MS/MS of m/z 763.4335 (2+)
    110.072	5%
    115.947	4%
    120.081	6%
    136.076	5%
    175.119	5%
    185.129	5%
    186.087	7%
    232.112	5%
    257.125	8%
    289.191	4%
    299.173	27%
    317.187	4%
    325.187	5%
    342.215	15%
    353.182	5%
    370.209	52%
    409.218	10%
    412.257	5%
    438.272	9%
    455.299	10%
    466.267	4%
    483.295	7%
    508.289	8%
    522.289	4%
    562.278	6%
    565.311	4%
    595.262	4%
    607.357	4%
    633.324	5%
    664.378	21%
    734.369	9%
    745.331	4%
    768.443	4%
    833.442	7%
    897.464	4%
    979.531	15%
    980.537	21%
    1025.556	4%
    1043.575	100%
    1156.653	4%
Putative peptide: LANAIPIVTAGTQEK (0.99)
Modified residues: none | Mass error: +0.8 ppm | Explained intensity: 64% | Backbone bonds with an ion: 8 of 14 | Protein: Tumor protein p53 inducible protein 3 (TP53I3, F1NUE4) | Protein's organism: Gallus gallus | Neutral mass: 1524.852 Da | Stretches of unproven order: L1-A2, P6-I7, G11-K15
Matched peaks:
    110.072	5% n/a
    115.947	4% n/a
    120.081	6% n/a
    136.076	5% n/a
    175.119	5% n/a
    185.129	5% b2
    186.087	7% internal AN
    232.112	5% n/a
    257.125	8% internal ANA
    289.191	4% n/a
    299.173	27% b3
    317.187	4% n/a
    325.187	5% n/a
    342.215	15% a4
    353.182	5% b4-NH3
    370.209	52% b4
    409.218	10% n/a
    412.257	5% n/a
    438.272	9% n/a
    455.299	10% a5
    466.267	4% b5-NH3
    483.295	7% b5
    508.289	8% n/a
    522.289	4% y10²⁺
    562.278	6% y5
    565.311	4% n/a
    595.262	4% n/a
    607.357	4% n/a
    633.324	5% y6
    664.378	21% n/a
    734.369	9% y7
    745.331	4% n/a
    768.443	4% n/a
    833.442	7% y8
    897.464	4% n/a
    979.531	15% n/a
    980.537	21% n/a
    1025.556	4% y10-H2O
    1043.575	100% y10
    1156.653	4% y11

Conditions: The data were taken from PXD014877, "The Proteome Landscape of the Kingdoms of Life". Proteins were subjected to digestion with trypsin. MS2 spectra: HCD, acquired on Q Exactive.